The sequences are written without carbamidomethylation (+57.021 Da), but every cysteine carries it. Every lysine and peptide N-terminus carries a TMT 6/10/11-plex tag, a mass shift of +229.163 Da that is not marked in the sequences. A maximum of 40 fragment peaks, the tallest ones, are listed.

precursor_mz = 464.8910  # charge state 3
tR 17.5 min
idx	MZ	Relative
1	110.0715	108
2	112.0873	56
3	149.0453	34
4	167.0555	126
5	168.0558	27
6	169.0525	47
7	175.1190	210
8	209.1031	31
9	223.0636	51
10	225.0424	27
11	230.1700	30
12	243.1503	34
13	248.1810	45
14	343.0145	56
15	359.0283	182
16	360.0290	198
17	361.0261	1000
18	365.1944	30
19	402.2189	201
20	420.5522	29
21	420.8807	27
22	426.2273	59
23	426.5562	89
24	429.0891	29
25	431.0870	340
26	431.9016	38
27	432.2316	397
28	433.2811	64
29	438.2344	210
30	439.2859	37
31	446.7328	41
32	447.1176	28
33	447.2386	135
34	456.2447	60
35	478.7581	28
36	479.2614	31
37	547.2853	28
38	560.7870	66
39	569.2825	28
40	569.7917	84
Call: GDHNRT[Phospho]LDR
Match confidence: good, 90%
PTMs: phosphorylation on T6
Formula: C50[13C]4H91N19[15N]O21P
Precursor mass error: +0.1 ppm
Bonds covered: 2 of 8
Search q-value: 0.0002
Protein: Catenin delta-1 (Ctnnd1, P30999)
Residues: 911-919
Peak assignments: 110.0715 (imm. H), 112.0873 (imm. R-NH3), 175.1190 (y1), 230.1700 (whole tag), 402.2189 (b2), 432.2316 (parent-H3PO4^3), 446.7328 (b6-H3PO4^2), 447.2386 (y7-H3PO4^2), 560.7870 (b8-H3PO4^2)

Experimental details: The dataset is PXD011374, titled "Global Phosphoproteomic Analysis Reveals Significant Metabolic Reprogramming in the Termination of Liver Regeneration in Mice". Sample species: Mus musculus. Sample details: material: liver; extract: phosphopeptides (IMAC enrichment). The peptides come from proteins digested with trypsin. The instrument was Q Exactive Plus, and the fragmentation method was HCD.